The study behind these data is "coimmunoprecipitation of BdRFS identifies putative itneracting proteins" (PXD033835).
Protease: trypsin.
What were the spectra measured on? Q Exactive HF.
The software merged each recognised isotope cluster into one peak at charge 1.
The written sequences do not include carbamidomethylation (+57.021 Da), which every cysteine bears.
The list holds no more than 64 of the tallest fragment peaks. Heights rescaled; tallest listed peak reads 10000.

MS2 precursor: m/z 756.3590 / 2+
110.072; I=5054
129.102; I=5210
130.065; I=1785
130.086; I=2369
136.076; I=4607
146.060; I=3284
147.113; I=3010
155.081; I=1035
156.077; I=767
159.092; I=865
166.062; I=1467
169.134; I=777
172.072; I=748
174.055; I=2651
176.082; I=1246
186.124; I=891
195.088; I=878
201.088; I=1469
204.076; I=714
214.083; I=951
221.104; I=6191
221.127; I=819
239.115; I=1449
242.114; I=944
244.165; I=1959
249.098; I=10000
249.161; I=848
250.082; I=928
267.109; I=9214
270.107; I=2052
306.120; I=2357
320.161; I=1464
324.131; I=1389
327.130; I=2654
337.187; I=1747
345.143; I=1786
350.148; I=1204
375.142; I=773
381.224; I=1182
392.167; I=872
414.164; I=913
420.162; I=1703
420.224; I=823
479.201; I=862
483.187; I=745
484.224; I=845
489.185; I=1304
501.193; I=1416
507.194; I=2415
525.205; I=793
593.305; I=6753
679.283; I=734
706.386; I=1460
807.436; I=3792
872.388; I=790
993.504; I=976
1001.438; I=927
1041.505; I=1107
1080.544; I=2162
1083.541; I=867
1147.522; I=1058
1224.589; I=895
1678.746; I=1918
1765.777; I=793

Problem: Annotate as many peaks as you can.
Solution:
147.113,y1
244.165,y2
381.224,y3
593.305,y5
706.386,y6
807.436,y7
993.504,y8
1080.544,y9
1224.589,y11
201.088,b2
345.143,b4
129.102,y1-H2O
130.086,y1-NH3
270.107,b3-H2O
327.130,b4-H2O
414.164,b5-H2O
501.193,b6-H2O
350.148,PDH internal
110.072,immonium H
159.092,immonium W

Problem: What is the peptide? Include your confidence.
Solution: (+42.01)-ASSGSSWTLPDHPK - almost certain, 99%

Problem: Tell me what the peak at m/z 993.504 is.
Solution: m/z: 993.504 | Ion: y8 | Description: the last 8 residues (WTLPDHPK), charge 1+